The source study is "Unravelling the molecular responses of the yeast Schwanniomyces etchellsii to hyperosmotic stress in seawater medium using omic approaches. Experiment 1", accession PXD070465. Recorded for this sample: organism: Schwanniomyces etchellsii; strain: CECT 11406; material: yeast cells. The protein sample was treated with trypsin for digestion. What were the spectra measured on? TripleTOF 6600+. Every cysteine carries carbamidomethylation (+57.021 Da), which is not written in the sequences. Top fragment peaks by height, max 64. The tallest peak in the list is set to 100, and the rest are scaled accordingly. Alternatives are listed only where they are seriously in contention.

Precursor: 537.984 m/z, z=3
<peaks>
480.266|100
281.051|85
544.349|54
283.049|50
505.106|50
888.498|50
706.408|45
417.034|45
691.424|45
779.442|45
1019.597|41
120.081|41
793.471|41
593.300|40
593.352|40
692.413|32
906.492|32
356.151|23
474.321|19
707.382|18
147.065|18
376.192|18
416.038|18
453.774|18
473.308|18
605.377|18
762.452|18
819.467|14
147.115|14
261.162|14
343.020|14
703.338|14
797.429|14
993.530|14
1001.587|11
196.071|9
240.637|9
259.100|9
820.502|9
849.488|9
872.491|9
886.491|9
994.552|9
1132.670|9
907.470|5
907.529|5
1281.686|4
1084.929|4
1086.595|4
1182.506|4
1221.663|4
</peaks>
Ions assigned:
mz,ion
480.27,y4
240.64,y4²⁺
593.35,y5 +L
793.47,y7 +SL
453.77,y8²⁺ +L
593.30,b5
819.47,b7 +LL
906.49,b8 +S
1019.60,b9 +L
1132.67,b10 +L
888.50,b8-H2O
1001.59,b9-H2O
Top hit: HLINDLLSLLPHAR
How sure: probable, 90%
Chemical formula: C73H122N22O19 | Share of listed intensity explained: 33% | Bond coverage: 6 of 13 | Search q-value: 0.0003 | Stretches of unproven order: H1-D5, P11-R14